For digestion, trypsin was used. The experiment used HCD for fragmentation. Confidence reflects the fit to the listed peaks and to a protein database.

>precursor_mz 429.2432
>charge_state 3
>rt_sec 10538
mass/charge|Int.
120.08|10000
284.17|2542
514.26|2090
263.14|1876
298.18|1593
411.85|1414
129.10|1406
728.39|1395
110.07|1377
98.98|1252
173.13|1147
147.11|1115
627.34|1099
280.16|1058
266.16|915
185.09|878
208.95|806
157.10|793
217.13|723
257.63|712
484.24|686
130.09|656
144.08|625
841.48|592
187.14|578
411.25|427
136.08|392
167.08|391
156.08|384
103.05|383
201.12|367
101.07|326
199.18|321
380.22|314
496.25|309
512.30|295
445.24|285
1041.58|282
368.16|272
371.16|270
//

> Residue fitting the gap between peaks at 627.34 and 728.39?
A residue mass of 101.05, that of threonine (T), matches the observed gap of 101.05.

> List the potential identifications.
FPSLLTLTEHK
Estimated probability: 0.99

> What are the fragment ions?
120.08  immonium F
284.17  y2
514.26  y4
298.18  int(PSL)
129.10  y1-H2O
728.39  y6
110.07  immonium H
173.13  int(SL-CO)
147.11  y1
627.34  y5
280.16  int(PSL-H2O)
266.16  y2-H2O
185.09  int(PS)
157.10  int(PS-CO)
217.13  a2
257.63  y4++
130.09  y1-NH3
841.48  y7
167.08  int(PS-H2O)
201.12  int(SL)
380.22  y10+++
496.25  y4-H2O
445.24  b4
1041.58  y9
368.16  int(TEH)